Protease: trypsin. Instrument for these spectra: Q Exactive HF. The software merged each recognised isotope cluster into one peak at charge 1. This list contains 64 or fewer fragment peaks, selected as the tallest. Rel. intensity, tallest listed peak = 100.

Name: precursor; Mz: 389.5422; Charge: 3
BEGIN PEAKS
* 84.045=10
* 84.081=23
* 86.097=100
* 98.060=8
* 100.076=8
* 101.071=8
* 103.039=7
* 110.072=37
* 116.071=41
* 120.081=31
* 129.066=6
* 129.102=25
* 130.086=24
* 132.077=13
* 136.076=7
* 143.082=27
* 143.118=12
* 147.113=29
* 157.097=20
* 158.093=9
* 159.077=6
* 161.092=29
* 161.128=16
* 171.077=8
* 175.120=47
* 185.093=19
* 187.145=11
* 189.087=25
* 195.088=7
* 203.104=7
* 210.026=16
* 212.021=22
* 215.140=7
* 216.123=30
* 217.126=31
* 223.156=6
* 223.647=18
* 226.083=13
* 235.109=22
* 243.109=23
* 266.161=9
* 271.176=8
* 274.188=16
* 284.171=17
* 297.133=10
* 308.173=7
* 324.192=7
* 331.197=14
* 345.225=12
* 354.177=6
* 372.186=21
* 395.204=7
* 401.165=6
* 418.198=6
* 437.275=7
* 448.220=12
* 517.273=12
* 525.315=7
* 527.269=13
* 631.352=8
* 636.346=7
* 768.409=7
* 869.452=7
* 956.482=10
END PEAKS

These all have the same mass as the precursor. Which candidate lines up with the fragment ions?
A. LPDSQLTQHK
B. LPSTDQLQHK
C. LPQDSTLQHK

B fits best. b and y ions matched to peaks: 4 for A, 7 for B and 5 for C.

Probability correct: 99%
Labelled peaks: Imm-L/I 86.097, Imm-H 110.072, y1 147.113, y1-H2O 129.102, y1-NH3 130.086, Imm-K-NH3 84.081, y2 284.171, y9++ 527.269, y8 956.482, Imm-Q-NH3 84.045, y2-H2O 266.161, Imm-Q 101.071, y6 768.409, y7 869.452, y3-NH3 395.204, y4 525.315, y5-NH3 636.346, internal PSTD 401.165